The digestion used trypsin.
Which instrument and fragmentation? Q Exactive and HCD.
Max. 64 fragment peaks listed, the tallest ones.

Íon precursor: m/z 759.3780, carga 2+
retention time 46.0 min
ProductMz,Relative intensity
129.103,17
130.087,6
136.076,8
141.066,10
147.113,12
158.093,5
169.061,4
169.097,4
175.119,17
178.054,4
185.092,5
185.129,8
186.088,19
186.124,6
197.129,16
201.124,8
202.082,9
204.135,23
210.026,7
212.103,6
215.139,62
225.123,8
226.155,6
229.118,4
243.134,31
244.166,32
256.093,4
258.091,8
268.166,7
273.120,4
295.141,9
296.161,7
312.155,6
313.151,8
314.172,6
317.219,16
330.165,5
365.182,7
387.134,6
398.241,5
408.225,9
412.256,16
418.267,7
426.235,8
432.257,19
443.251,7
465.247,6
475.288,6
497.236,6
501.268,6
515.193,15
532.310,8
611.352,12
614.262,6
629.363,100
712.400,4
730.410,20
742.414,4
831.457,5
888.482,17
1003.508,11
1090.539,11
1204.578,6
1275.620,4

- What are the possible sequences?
  ELANSDGTTPGGTLGK (confidence 99%)

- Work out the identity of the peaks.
  y1-H2O = 129.103, y1-NH3 = 130.087, y1 = 147.113, int(AN-CO) = 158.093, int(LA) = 185.129, int(AN) = 186.088, y2-H2O = 186.124, int(NS) = 202.082, y2 = 204.135, int(PGG) = 212.103, a2 = 215.139, b2-H2O = 225.123, b2 = 243.134, int(ANS) = 273.120, b3-H2O = 296.161, int(TPGG) = 313.151, b3 = 314.172, y3 = 317.219, y4 = 418.267, int(PGGTL) = 426.235, y5 = 475.288, b5-H2O = 497.236, y6 = 532.310, y7-H2O = 611.352, y7 = 629.363, y8-H2O = 712.400, y8 = 730.410, y9 = 831.457, y10 = 888.482, y11 = 1003.508, y12 = 1090.539, y13 = 1204.578, y14 = 1275.620